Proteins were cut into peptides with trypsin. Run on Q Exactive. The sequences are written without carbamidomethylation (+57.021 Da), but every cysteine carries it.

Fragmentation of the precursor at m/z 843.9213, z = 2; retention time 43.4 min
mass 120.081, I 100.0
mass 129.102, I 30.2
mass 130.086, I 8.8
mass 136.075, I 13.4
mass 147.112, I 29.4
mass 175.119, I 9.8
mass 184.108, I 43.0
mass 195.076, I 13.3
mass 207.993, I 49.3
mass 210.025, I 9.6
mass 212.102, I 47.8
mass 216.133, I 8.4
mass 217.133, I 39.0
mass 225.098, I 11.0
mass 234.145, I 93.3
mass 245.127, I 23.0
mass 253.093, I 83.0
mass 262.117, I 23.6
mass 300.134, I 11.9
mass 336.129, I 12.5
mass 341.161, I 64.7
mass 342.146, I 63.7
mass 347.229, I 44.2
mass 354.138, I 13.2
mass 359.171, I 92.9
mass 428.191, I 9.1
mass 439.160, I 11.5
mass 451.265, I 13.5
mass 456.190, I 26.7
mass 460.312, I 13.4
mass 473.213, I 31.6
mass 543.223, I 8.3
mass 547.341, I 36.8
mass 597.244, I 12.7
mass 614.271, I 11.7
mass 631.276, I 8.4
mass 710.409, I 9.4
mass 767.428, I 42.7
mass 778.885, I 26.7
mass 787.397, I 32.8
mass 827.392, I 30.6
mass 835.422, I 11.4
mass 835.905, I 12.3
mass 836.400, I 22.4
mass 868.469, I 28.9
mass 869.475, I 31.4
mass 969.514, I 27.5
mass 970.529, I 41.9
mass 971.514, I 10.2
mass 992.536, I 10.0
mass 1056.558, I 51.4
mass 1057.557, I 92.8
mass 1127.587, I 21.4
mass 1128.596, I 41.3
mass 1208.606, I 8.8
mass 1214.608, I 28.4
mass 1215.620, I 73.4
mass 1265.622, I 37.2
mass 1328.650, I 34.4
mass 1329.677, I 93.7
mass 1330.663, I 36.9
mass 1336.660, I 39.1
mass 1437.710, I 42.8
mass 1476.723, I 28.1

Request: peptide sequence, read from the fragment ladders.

The precursor has m/z 843.9213 and charge 2+, which gives a neutral mass of 1685.828 Da.

Series: y; read from: C-terminus; start: water plus a proton (19.018):
y1 147.112: +128.094 = K
y2 234.145: +87.033 = S
y3 347.229: +113.084 = L/I
y4 460.312: +113.083 = L/I
y5 547.341: +87.029 = S
y6 710.409: +163.068 = Y
y7 767.428: +57.019 = G
y8 868.469: +101.041 = T
y9 969.514: +101.045 = T
y10 1056.558: +87.044 = S
y11 1127.587: +71.029 = A
y12 1214.608: +87.021 = S
y13 1328.650: +114.042 = N
Gap between the last y ion and the whole peptide (MH+): 358.19 = a gap (residues unknown)

Starting from a proton (1.007), the b series reads from the N-terminus:
b2 212.102: +211.095 = a mass that would fit N + P
b3 359.171: +147.069 = F
b4 473.213: +114.042 = N
b6 631.276: +158.063 = a mass that would fit A + S, or G + T

Putting the steps together: {211.095}FNSASTTGYSLLSK. This is not a full sequence. Leu and Ile weigh the same, so both are written L.

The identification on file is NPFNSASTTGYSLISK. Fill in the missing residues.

NP weighs 211.096, for the gap of 211.095.
Total: 1685.826 Da calculated, 1685.828 Da from the precursor.

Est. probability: 99%
Ions assigned:
m/z 120.081: imm F
m/z 129.102: y1-H2O
m/z 130.086: y1-NH3
m/z 136.075: imm Y
m/z 147.112: y1
m/z 184.108: a2
m/z 195.076: b2-NH3
m/z 212.102: b2
m/z 216.133: y2-H2O
m/z 217.133: internal PF-CO
m/z 234.145: y2
m/z 245.127: internal PF
m/z 262.117: internal FN
m/z 341.161: b3-H2O
m/z 342.146: b3-NH3
m/z 347.229: y3
m/z 359.171: b3
m/z 456.190: b4-NH3
m/z 460.312: y4
m/z 473.213: b4
m/z 543.223: b5-NH3
m/z 547.341: y5
m/z 631.276: b6
m/z 710.409: y6
m/z 767.428: y7
m/z 835.422: p-NH3^2+
m/z 868.469: y8
m/z 869.475: y8 isotope
m/z 969.514: y9
m/z 1056.558: y10
m/z 1127.587: y11
m/z 1214.608: y12
m/z 1328.650: y13